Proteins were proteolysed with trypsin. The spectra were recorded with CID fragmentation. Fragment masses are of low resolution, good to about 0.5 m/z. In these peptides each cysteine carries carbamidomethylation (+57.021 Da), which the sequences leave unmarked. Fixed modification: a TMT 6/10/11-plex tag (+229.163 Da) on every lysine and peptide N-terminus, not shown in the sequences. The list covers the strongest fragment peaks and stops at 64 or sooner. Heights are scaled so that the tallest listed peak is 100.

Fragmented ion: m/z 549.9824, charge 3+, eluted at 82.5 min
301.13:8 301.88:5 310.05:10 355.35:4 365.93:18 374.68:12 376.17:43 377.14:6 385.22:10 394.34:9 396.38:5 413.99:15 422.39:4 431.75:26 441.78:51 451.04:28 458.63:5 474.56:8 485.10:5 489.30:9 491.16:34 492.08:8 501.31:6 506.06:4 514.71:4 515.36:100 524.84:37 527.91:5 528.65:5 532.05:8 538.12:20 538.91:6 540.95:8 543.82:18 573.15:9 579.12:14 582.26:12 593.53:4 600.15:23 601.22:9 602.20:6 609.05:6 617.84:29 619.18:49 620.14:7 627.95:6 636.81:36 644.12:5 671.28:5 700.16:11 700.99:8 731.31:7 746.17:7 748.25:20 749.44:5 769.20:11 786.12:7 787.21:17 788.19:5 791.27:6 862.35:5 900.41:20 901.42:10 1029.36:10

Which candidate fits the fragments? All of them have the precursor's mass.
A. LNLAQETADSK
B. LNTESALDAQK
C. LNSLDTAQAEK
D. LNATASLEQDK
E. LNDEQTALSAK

Candidate D. For the b and y ions, the match counts are 2 for A, 1 for B, 1 for C, 12 for D and 4 for E.

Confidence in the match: 99%
Fragment ions: 310.05 [y3++], 374.68 [y4++], 376.17 [y1], 377.14 [y1 iso1], 385.22 [b6-H2O++], 394.34 [b6++], 441.78 [b7-H2O++], 451.04 [b7++], 474.56 [y6++], 491.16 [y2], 492.08 [y2 iso1], 515.36 [b8++], 543.82 [p-H2O+++], 579.12 [b9++], 619.18 [y3], 620.14 [y3 iso1], 636.81 [b10++], 700.16 [b5], 731.31 [y4-NH3], 748.25 [y4], 749.44 [y4 iso1], 787.21 [b6], 788.19 [b6 iso1], 900.41 [b7], 901.42 [b7 iso1], 1029.36 [b8]